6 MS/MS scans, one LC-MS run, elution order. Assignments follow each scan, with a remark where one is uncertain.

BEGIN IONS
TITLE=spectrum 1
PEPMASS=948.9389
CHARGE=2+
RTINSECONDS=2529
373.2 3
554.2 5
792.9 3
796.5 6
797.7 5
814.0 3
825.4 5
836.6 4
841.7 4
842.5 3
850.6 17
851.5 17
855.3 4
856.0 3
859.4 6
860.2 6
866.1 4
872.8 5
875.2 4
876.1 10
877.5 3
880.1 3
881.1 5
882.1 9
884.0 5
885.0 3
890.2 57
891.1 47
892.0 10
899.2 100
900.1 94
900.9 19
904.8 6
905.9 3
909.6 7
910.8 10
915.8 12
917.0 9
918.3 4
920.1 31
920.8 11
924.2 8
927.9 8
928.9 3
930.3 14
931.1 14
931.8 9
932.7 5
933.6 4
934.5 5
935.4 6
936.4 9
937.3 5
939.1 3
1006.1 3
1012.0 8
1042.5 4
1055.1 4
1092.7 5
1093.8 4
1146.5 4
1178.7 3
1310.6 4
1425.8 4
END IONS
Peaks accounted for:
y3+: 373.2
y4+: 554.2
y11+: 1178.7
y15++: 814.0
y8-H3PO4+: 825.4
b8-NH3+: 859.4
b10-H2O+: 1042.5
b14-H3PO4+: 1425.8
parent-H3PO4++: 899.2
Leading candidate: RLPSS[Phospho]PASPSPKGT[Phospho]PEK at M+1 - very low, 25% / RLPS[Phospho]SPASPSPKGT[Phospho]PEK at M+1 - very low, 10% / RLPSS[Phospho]PASPS[Phospho]PKGTPEK at M+1 - very low, 10% / RLPSSPAS[Phospho]PSPKGT[Phospho]PEK at M+1 - very low, 5%

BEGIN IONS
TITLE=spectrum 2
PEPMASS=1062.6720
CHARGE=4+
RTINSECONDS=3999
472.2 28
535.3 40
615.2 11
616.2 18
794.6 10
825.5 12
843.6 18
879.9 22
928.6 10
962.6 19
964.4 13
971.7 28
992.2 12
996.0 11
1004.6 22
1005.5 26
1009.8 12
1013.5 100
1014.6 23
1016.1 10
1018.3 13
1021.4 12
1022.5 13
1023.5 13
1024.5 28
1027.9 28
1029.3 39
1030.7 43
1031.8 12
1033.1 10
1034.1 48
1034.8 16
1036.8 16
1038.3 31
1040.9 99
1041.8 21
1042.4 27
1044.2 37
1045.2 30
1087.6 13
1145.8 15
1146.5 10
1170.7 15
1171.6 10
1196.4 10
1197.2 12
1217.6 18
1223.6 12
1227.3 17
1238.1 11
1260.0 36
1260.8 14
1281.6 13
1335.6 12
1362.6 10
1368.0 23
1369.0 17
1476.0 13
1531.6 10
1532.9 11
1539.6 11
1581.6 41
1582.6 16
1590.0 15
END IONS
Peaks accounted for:
y4+: 472.2
y9++: 535.3
y10+: 1170.7
y21++: 1196.4
b22++: 1238.1
b26++: 1476.0
b27++: 1539.6
y7-H2O+: 825.5
b16-H3PO4++: 879.9
b23-H3PO4++: 1217.6
y7+ or b14++: 843.6
y23++ or y11-NH3+: 1281.6
b28-H2O++ or b28-NH3++: 1581.6
b28++ or b29-H3PO4++: 1590.0
parent-H3PO4++++: 1038.3
y10+ M+1: 1171.6
Leading candidate: ETEVS[Phospho]KGS[Phospho]AES[Phospho]PDEGITTTEGEGEC[Carbamidomethyl]EQTPEELEPVEK - very low, 20% / ET[Phospho]EVS[Phospho]KGSAES[Phospho]PDEGITTTEGEGEC[Carbamidomethyl]EQTPEELEPVEK - very low, 10% / ET[Phospho]EVSKGS[Phospho]AES[Phospho]PDEGITTTEGEGEC[Carbamidomethyl]EQTPEELEPVEK - very low, 10%

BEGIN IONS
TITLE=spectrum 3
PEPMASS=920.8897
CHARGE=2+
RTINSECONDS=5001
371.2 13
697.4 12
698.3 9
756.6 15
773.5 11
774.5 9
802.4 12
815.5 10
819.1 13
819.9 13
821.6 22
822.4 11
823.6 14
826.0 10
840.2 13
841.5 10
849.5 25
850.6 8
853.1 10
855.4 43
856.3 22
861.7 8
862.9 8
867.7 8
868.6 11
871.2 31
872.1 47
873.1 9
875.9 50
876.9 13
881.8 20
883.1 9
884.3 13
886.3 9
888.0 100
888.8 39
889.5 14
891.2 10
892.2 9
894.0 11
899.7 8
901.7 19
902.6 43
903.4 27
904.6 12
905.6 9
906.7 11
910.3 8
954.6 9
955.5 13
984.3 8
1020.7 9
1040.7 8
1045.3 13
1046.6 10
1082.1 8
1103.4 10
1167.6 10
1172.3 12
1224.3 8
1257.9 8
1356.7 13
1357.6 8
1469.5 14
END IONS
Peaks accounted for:
y4+: 371.2
y8+: 815.5
y10+: 1045.3
y13+: 1356.7
b9+: 910.3
b14+: 1469.5
b8-H3PO4+: 697.4
b13-H3PO4+: 1224.3
parent-H3PO4++: 871.2
y13+ M+1: 1357.6
Leading candidate: SSAS[Phospho]APDVDDPEAFPALA at M+1 - very low, 35% / S[Phospho]SASAPDVDDPEAFPALA at M+1 - very low, 30% / SS[Phospho]ASAPDVDDPEAFPALA at M+1 - very low, 20%

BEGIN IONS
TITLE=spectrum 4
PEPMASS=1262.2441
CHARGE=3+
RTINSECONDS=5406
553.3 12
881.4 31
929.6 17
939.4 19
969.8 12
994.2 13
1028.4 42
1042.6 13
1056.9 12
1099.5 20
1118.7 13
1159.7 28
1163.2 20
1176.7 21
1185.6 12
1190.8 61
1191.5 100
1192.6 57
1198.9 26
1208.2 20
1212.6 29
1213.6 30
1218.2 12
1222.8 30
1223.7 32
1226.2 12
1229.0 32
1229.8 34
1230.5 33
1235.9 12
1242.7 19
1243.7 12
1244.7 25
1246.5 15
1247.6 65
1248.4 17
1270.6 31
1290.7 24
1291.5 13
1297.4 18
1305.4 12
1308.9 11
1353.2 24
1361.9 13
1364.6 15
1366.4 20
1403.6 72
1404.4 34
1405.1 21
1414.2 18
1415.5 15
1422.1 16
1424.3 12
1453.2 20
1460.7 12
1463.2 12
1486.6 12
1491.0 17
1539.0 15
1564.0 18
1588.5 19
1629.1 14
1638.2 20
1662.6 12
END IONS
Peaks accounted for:
y18++: 1056.9
y21++: 1190.8
y22++: 1247.6
y23++: 1297.4
y28++: 1588.5
b11+: 1191.5
b12+: 1290.7
b13+: 1403.6
b14+: 1460.7
b22++: 1185.6
y13-H3PO4+: 1415.5
b22-H2O++: 1176.7
parent-H3PO4+++: 1229.0
b11+ M+1: 1192.6
b12+ M+1: 1291.5
b13+ M+1: 1404.4
Leading candidate: VPELLGPEDQLVLGPDQPEDEVGESS[Phospho]EEEPVESR at M+1 - very low, 35% / VPELLGPEDQLVLGPDQPEDEVGES[Phospho]SEEEPVESR at M+1 - very low, 30% / VPELLGPEDQLVLGPDQPEDEVGESSEEEPVES[Phospho]R at M+1 - very low, 20%

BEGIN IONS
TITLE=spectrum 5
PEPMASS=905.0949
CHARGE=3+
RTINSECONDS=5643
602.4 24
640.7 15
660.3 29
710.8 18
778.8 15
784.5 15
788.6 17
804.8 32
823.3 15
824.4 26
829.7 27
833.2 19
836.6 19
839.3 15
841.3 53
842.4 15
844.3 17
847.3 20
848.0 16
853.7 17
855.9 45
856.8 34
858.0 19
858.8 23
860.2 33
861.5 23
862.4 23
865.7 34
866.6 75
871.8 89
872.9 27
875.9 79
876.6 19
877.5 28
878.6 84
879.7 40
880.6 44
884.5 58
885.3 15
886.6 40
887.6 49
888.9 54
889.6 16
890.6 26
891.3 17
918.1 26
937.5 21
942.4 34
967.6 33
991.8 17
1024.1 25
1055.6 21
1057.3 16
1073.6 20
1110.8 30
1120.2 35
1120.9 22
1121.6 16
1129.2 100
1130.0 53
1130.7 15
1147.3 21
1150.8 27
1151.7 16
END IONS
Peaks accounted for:
y6+: 660.3
y7+: 841.3
y8+: 942.4
y9+: 1055.6
y16++: 918.1
y17++: 967.6
y18++: 1024.1
y20++: 1129.2
b8+: 878.6
b15++: 829.7
y8-H3PO4+: 844.3
b8-NH3+: 861.5
y7+ M+1: 842.4
b8+ M+1: 879.7
Leading candidate: ENVIPLLVTSNSDQFLTT[Phospho]PDGDEK at M+1 - low, 45% / EN[Deamidated]VIPLLVTSNSDQFLTT[Phospho]PDGDEK - very low, 10% / ENVIPLLVTSN[Deamidated]SDQFLTT[Phospho]PDGDEK - very low, 10%

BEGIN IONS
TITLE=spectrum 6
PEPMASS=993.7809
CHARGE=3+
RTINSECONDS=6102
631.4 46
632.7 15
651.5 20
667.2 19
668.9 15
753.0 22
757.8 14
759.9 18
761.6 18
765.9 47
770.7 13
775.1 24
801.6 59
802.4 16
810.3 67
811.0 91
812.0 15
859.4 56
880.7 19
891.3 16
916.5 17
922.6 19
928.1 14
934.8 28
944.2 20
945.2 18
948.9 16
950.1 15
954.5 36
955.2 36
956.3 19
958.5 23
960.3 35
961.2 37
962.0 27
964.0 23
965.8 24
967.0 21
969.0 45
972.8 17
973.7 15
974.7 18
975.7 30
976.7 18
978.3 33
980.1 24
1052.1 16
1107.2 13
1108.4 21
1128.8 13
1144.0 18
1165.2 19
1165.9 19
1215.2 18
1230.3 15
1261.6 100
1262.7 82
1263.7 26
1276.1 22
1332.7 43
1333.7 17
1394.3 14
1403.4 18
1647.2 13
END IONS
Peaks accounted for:
y5+: 651.5
y8+: 922.6
y11+: 1261.6
y11++: 631.4
y12+: 1332.7
y12++: 667.2
y14++: 753.0
y23++: 1215.2
b16++: 859.4
b18++: 972.8
b21++: 1108.4
b15-H3PO4++: 775.1
b16-H3PO4++: 810.3
b19-H3PO4++: 980.1
parent-H3PO4+++: 961.2
y11+ M+1: 1262.7
y12+ M+1: 1333.7
Leading candidate: RLS[Phospho]LES[Phospho]EGANEGATAAPELSALEEAFR at M+1 - medium, 65% / RLSLES[Phospho]EGANEGAT[Phospho]AAPELSALEEAFR at M+1 - very low, 5% / RLS[Phospho]LESEGANEGAT[Phospho]AAPELSALEEAFR at M+1 - very low, 5%

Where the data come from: Taxonomy: Mus musculus. Conditions of this sample: material: hippocampus; time: 9 months of age; extract: TiO2-enriched phosphopeptides. Protease used: trypsin. Instrument: LTQ Orbitrap Elite, CID. Fragments were measured at unit resolution, so match them within 0.5 m/z.